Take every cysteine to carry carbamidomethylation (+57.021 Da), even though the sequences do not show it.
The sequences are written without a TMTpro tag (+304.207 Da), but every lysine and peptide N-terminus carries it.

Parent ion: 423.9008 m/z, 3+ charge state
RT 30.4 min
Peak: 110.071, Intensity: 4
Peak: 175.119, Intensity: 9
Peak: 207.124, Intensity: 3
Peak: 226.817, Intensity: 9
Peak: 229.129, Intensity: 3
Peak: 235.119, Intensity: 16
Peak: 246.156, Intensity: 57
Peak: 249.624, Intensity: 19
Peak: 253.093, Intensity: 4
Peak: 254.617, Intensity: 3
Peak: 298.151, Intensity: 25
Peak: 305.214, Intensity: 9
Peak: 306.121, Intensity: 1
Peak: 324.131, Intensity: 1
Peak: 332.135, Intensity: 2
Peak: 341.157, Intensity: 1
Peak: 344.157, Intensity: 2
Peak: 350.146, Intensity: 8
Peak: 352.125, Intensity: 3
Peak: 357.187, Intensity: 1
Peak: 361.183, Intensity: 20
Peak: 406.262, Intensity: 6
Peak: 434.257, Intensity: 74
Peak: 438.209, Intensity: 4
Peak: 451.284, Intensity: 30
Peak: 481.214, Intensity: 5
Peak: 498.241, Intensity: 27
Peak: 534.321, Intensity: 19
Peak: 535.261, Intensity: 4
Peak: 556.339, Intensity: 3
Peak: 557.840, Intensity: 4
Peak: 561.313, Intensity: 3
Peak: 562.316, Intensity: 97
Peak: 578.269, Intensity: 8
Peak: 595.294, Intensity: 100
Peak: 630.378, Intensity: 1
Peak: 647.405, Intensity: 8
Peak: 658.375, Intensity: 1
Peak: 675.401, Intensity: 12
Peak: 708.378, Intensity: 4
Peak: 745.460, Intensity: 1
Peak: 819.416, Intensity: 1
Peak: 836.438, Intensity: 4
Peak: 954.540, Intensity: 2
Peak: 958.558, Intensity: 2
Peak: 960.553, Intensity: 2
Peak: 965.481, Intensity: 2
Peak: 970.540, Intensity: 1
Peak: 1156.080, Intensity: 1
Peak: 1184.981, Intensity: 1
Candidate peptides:
- EQIPHDAR [0.99]
Modifications: only the fixed ones; Theoretical neutral mass: 1268.6798 Da; Precursor error: +0.6 ppm; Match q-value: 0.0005
Peak labels:
110.071  H immonium
175.119  y1
207.124  int(PH-CO)
229.129  y2-NH3
235.119  int(PH)
246.156  y2
249.624  y4++
253.093  int(HD)
298.151  y5++
305.214  intact tag
324.131  int(HDA)
344.157  y3-NH3
350.146  int(PHD)
361.183  y3
406.262  a1
434.257  b1
481.214  y4-NH3
498.241  y4
534.321  a2
562.316  b2
578.269  y5-NH3
595.294  y5
647.405  a3
658.375  b3-NH3
675.401  b3
708.378  y6
819.416  y7-NH3
836.438  y7

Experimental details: enzyme=trypsin. Instrument = Orbitrap Fusion Lumos.